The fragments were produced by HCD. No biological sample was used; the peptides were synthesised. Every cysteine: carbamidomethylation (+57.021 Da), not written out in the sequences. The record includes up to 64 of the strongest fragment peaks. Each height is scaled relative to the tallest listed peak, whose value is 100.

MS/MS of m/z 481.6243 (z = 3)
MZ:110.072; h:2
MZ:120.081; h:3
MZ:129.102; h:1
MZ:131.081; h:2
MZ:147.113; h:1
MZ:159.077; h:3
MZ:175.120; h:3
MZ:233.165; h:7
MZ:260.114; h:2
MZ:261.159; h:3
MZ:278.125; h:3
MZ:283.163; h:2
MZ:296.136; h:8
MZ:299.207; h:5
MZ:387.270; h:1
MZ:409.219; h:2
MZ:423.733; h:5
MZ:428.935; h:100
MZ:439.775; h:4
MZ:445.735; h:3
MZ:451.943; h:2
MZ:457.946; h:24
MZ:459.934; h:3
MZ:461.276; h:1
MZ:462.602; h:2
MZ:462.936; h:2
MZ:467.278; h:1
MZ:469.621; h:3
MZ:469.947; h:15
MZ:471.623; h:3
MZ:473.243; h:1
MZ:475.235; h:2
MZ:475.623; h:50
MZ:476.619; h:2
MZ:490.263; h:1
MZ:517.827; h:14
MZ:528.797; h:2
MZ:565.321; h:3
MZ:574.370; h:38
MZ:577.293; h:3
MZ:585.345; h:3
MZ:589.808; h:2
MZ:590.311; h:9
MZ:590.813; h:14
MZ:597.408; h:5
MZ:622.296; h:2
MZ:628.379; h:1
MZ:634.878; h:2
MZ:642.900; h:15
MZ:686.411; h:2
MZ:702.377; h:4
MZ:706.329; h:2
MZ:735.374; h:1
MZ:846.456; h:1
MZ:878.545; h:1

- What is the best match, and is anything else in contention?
    ASHLRPPSPLLVR [high, 99%]

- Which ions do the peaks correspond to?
  immonium H = 110.07, a2 = 131.08, b2 = 159.08, y1 = 175.12, b3-H2O = 278.13, b5++ = 283.16, b3 = 296.14, y5++ = 299.21, y3 = 387.27, b4 = 409.22, b8++ = 423.73, y11+++ = 428.94, y8++ = 439.78, y12+++ = 457.95, parent-H2O+++ = 475.62, y9++ = 517.83, b10++ = 528.80, b5 = 565.32, y10++ = 574.37, b11++ = 585.35, y5 = 597.41, b12++ = 634.88, y11++ = 642.90, y12++ = 686.41, b8 = 846.46, y8 = 878.55